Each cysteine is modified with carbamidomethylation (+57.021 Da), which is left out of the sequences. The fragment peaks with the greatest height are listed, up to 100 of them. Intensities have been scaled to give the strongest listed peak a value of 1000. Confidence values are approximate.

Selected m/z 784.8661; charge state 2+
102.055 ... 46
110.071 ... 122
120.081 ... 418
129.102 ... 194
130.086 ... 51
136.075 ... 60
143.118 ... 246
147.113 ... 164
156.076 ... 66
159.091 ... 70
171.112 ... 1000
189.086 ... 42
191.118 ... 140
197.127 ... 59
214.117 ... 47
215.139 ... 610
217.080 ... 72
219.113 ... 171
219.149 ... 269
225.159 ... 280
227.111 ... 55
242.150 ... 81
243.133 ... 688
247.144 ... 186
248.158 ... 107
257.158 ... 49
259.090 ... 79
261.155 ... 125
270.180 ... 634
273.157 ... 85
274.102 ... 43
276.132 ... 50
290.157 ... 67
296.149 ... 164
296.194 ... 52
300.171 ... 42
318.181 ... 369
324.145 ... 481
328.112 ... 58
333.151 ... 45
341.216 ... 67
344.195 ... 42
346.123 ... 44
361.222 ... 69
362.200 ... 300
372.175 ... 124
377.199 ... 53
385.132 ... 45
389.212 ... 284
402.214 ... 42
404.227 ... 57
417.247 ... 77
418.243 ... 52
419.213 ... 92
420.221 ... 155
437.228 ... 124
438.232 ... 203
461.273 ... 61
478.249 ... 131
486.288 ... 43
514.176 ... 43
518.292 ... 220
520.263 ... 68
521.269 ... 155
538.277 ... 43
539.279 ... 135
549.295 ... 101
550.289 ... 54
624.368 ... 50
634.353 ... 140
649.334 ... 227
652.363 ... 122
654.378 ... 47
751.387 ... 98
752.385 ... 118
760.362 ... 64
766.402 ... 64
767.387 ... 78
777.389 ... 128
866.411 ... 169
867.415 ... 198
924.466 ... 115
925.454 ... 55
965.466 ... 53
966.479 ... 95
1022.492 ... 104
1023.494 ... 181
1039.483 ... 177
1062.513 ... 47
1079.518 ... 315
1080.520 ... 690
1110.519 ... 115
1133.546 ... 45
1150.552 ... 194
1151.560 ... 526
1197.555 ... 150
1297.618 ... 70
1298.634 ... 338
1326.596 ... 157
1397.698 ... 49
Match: IEESADFQMGVTNK (confidence 99%)
Modified residues: none
Elemental formula: C66H105N17O25S
Matched intensity: 28%
Backbone bonds with an ion: 12 of 13
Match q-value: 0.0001
Precursor neutral mass: 1567.718 Da
Residues the ladder does not order: I1-E2
Fragment annotation: 102.055 = Imm-E, 120.081 = Imm-F, 129.102 = y(1)-H2O, 130.086 = y(1)-NH3, 147.113 = y(1), 215.139 = a(2), 243.133 = b(2), 261.155 = y(2), 274.102 = internal-SAD, 328.112 = internal-EES-H2O, 344.195 = y(3)-H2O, 346.123 = internal-EES, 362.200 = y(3), 372.175 = b(3), 461.273 = y(4), 518.292 = y(5), 649.334 = y(6), 760.362 = y(7)-NH3, 777.389 = y(7), 924.466 = y(8), 1039.483 = y(9), 1110.519 = y(10), 1197.555 = y(11), 1326.596 = y(12)

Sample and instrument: The origin of the sample is Arabidopsis thaliana. Sample conditions: material: anthers; time: flower stage 12-15; genotype: wild type; extract: anti-FLAG immunoprecipitation. Enzyme used for proteolysis: trypsin. The fragmentation method was HCD, and the measurements were made on LTQ.